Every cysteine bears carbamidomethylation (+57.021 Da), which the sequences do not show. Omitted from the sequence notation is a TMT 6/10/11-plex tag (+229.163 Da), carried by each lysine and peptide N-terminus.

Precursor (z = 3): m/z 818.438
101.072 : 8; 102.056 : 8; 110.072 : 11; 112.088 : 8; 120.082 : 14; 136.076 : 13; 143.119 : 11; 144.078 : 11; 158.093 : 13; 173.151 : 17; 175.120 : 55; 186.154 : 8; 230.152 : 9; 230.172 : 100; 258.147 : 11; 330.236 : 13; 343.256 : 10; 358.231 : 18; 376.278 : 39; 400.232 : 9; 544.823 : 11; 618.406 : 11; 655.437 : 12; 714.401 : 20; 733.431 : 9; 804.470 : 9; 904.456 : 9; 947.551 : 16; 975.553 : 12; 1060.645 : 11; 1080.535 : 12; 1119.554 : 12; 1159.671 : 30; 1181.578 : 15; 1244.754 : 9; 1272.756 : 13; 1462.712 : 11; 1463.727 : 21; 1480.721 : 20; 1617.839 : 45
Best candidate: SERYPIIAITGSSGAGTTSVTR (highly likely)
Modified residues: only the fixed ones | Formula: C102[13C]4H178N29[15N]O36 | Theoretical neutral mass: 2452.3125 Da | From protein: Phosphoribulokinase, plasmid (cfxP, P19924) | Organism: Cupriavidus necator | Order not shown by the fragments: S1-I6, G11-T21
Peak identities: 175.120: y1+; 1080.535: y12+; 1181.578: y13+; 975.553: b6+; 544.823: b7++; 1159.671: b8+; 1272.756: b9+; 158.093: y1-NH3+; 947.551: a6+; 102.056: Imm-E; 112.088: Imm-R-NH3; 136.076: Imm-Y; 230.172: tag ion

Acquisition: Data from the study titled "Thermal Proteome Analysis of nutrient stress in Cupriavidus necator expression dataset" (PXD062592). This one is from Cupriavidus necator H16. Experimental condition: strain: H16; material: cells. The enzyme used for digestion was trypsin. The experiment used Q Exactive as its mass spectrometer. Charge deconvolution was applied to those fragments whose charge was readable.